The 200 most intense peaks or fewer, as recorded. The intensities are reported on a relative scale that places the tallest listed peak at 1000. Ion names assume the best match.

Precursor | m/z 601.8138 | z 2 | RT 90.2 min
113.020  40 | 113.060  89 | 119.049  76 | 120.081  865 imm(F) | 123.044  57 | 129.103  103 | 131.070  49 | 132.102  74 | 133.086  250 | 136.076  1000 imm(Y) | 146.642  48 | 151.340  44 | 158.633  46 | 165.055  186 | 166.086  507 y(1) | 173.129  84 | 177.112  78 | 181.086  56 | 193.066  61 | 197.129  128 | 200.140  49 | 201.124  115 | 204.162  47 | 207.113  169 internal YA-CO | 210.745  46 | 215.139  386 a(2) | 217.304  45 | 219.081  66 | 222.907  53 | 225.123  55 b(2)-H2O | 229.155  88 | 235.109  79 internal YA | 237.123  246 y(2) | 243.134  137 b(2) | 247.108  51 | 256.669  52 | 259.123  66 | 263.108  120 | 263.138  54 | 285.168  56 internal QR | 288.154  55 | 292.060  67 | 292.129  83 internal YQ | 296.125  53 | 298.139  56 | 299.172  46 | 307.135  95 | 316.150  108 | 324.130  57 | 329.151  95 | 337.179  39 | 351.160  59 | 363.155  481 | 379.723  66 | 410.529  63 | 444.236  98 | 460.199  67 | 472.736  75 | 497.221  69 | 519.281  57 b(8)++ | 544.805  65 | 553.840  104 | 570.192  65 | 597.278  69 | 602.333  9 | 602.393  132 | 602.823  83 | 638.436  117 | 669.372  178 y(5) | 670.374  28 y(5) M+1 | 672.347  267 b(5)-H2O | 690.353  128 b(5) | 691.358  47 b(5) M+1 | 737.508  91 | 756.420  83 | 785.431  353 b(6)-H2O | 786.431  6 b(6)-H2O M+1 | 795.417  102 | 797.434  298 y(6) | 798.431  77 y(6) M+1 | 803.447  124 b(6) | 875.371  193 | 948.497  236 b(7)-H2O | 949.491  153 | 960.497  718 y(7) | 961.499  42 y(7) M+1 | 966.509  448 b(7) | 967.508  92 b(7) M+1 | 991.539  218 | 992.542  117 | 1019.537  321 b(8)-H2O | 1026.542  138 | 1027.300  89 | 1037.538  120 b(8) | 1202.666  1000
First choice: ELYQRIYAF - 99%
Calculated monoisotopic mass: 1201.6132 Da | Intensity explained: 51% | Source protein: Phosphoinositide 3-kinase regulatory subunit 6 (PIK3R6, Q5UE93) | Protein positions: 93-101 | Measured neutral mass: 1201.613 Da | Stretches of unproven order: E1-L2

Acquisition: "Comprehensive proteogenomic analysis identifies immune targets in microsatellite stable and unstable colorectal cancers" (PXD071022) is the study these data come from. The sample material stems from Homo sapiens. Experimental condition: material: primary tumor tissue (colon); clinical group: colorectal adenocarcinoma; extract: HLA class I peptides (W6/32 immunoprecipitation). Enzyme: none (no digestion step). Instrument for these spectra: Orbitrap Ascend.